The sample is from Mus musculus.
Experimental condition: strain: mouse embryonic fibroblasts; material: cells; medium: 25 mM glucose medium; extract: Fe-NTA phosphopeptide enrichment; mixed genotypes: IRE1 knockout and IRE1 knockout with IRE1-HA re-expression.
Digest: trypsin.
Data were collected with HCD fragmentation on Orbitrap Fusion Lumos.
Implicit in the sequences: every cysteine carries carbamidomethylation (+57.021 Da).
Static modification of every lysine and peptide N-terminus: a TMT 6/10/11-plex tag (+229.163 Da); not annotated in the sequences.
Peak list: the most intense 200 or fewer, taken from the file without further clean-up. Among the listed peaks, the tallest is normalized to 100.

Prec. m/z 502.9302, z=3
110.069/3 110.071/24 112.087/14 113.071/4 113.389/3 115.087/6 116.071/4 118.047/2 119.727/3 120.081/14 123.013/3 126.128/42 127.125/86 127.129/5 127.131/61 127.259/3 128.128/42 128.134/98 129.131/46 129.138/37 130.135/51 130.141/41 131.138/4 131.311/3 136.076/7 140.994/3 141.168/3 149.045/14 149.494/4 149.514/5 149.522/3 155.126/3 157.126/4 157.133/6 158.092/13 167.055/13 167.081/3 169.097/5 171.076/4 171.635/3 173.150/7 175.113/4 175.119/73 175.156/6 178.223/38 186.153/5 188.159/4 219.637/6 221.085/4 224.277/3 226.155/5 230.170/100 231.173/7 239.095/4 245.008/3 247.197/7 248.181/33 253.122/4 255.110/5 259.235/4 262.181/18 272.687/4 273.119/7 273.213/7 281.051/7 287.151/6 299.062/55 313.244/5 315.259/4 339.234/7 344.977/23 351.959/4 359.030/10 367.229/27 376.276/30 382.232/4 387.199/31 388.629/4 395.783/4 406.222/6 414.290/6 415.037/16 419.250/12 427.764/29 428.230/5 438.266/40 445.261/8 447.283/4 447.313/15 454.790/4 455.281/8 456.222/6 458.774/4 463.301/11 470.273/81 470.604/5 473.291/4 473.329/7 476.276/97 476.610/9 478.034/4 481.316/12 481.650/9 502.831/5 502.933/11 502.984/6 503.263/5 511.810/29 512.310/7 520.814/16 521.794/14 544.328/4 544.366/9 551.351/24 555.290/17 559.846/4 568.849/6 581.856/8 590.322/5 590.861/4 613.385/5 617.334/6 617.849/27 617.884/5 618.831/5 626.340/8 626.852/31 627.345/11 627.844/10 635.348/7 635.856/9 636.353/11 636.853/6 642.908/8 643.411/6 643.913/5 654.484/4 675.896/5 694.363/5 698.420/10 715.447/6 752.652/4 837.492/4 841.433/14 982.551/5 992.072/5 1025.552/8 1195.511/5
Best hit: HAIFRVS[Phospho]PDR - 99%
Theoretical neutral mass: 1505.7707 Da | Error: -1.3 ppm | Explained intensity: 56% | Protein's organism: Mus musculus | Neutral mass: 1505.769 Da
Labelled peaks:
| m/z | ion |
|---|---|
| 110.07 | imm(H) |
| 112.09 | imm(R-NH3) |
| 120.08 | imm(F) |
| 126.13 | tag reporter |
| 127.13 | tag reporter |
| 127.13 | tag reporter |
| 127.13 | tag reporter |
| 128.13 | tag reporter |
| 128.13 | tag reporter |
| 129.13 | tag reporter |
| 129.14 | tag reporter |
| 130.14 | tag reporter |
| 130.14 | tag reporter |
| 131.14 | tag reporter |
| 158.09 | y1-NH3 |
| 175.12 | y1 |
| 219.64 | b2++ |
| 230.17 | tag ion |
| 231.17 | tag ion isotope |
| 273.12 | y2-NH3 |
| 339.23 | a1 |
| 367.23 | b1 |
| 387.20 | y3 |
| 419.25 | b5-NH3++ |
| 427.76 | b5++ |
| 438.27 | b2 |
| 456.22 | y4-H3PO4 |
| 470.27 | precursor-H3PO4+++ |
| 470.60 | precursor-H3PO4+++ isotope |
| 502.93 | precursor+++ |
| 503.26 | precursor+++ isotope |
| 511.81 | b7-H3PO4++ |
| 512.31 | b7-H3PO4++ isotope |
| 521.79 | y9-H3PO4++ |
| 551.35 | b3 |
| 555.29 | y5-H3PO4 |
| 617.85 | b9-H3PO4++ |
| 698.42 | b4 |
| 837.49 | b5-NH3 |